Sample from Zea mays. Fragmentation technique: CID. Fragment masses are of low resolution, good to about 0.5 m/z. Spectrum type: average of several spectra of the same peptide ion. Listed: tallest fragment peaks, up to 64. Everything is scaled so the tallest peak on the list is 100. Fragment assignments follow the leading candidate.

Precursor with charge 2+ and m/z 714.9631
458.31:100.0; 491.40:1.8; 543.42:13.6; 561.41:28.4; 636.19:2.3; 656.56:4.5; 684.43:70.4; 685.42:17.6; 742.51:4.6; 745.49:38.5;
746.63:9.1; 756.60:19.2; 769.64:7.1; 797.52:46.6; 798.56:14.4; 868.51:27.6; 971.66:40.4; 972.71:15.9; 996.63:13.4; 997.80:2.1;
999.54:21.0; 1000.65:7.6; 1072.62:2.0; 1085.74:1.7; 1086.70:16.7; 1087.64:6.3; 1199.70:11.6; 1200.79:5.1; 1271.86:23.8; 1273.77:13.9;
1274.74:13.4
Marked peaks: 561.41: y3 +QGK[+229.1629], 745.49: y5 +LA, 971.66: y7 +IL, 1086.70: y8 +D, 458.31: b2 +[+229.1629]-LD, 684.43: b4 +IL, 797.52: b5 +L, 868.51: b6 +A, 996.63: b7 +Q, 543.42: a3, 656.56: a4, 769.64: a5, 685.42: b4 M+1, 746.63: y5 M+1, 798.56: b5 M+1, 972.71: y7 M+1, 997.80: b7 M+1, 1087.64: y8 M+1
Proposed peptide: [+229.1629]-LDILLAQGK[+229.1629] (near certain, 99%)
Calculated mass: 1427.9117 Da; Residues whose order the peaks leave open: G8-K9